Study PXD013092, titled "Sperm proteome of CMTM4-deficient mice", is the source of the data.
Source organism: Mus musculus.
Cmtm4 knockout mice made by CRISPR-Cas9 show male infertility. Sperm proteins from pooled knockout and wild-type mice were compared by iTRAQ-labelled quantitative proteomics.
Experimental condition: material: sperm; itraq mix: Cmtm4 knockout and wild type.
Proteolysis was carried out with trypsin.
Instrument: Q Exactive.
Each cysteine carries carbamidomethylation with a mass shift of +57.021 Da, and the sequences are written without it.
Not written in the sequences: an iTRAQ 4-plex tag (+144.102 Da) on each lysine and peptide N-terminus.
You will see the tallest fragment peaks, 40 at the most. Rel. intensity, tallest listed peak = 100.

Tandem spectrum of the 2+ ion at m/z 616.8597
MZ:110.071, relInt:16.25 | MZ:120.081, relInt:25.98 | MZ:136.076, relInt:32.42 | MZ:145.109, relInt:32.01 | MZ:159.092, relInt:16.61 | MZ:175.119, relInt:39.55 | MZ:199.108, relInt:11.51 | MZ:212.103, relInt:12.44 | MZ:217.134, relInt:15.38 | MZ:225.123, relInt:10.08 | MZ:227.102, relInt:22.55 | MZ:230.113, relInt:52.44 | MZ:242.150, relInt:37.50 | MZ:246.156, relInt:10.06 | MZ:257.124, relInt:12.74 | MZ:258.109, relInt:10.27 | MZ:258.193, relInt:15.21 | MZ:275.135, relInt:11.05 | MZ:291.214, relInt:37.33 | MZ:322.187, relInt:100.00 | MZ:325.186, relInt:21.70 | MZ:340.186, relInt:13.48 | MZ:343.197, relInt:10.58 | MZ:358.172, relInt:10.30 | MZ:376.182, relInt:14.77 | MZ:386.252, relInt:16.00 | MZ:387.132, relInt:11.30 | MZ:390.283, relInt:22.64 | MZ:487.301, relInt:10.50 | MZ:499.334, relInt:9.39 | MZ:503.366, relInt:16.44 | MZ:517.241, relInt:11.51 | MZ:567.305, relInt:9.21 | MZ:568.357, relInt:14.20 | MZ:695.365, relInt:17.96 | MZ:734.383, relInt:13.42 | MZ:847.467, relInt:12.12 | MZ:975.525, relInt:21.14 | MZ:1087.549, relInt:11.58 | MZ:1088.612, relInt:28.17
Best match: LQLSLPDFR (very high, 99%)
Modifications: only the fixed ones
Formula: C54[13C]3H93N14[15N]O15
Intensity explained: 38%
Cleavages seen: 5 of 8
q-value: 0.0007
From protein: Pescadillo homolog (Pes1, Q9EQ61)
Protein's organism: Mus musculus
Interpreted peaks: {"175.12": "y(1)", "322.19": "y(2)", "734.38": "y(6)", "847.47": "y(7)", "975.53": "y(8)", "258.19": "b(1)", "386.25": "b(2)", "499.33": "b(3)", "517.24": "y(4)-17", "568.36": "b(4)-18", "120.08": "F immonium", "145.11": "cleaved tag"}